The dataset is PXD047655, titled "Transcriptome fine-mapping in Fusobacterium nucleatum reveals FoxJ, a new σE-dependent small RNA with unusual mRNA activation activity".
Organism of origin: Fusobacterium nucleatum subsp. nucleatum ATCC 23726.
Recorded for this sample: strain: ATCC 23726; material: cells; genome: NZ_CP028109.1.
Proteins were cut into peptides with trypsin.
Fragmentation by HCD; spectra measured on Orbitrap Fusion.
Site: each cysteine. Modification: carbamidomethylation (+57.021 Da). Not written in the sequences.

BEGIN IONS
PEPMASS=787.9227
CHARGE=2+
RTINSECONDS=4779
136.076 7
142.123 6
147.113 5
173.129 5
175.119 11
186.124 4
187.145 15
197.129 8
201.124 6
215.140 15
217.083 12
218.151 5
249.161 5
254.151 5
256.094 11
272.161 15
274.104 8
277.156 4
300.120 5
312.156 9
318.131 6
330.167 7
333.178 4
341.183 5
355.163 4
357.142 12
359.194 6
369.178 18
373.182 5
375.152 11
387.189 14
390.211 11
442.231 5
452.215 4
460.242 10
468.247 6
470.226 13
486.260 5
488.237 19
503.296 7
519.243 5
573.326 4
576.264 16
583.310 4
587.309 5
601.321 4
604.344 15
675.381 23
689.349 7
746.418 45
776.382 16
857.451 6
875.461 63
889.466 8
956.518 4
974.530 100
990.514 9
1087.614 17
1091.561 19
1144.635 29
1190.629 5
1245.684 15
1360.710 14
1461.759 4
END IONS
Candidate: ITDTGIVEAATLSQR - near certain
Modified residues: none
Precursor error: -0.2 ppm
Matched intensity: 75%
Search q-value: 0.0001
From protein: Chaperone protein ClpB (clpB, D5RF15)
Labelled peaks: 175.119 [y1], 390.211 [y3], 503.296 [y4], 604.344 [y5], 675.381 [y6], 746.418 [y7], 875.461 [y8], 974.530 [y9], 1087.614 [y10], 1144.635 [y11], 1245.684 [y12], 1360.710 [y13], 1461.759 [y14], 215.140 [b2], 330.167 [b3], 488.237 [b5], 601.321 [b6], 373.182 [y3-NH3], 857.451 [y8-H2O], 956.518 [y9-H2O], 197.129 [b2-H2O], 312.156 [b3-H2O], 470.226 [b5-H2O], 583.310 [b6-H2O], 187.145 [a2], 460.242 [a5], 573.326 [a6], 173.129 [int. LS-CO], 201.124 [int. LS], 217.083 [int. TD], 254.151 [int. TGI-H2O], 256.094 [int. DTG-H2O], 272.161 [int. TGI], 274.104 [int. DTG], 300.120 [int. TDT-H2O], 318.131 [int. TDT], 375.152 [int. TDTG], 387.189 [int. DTGI]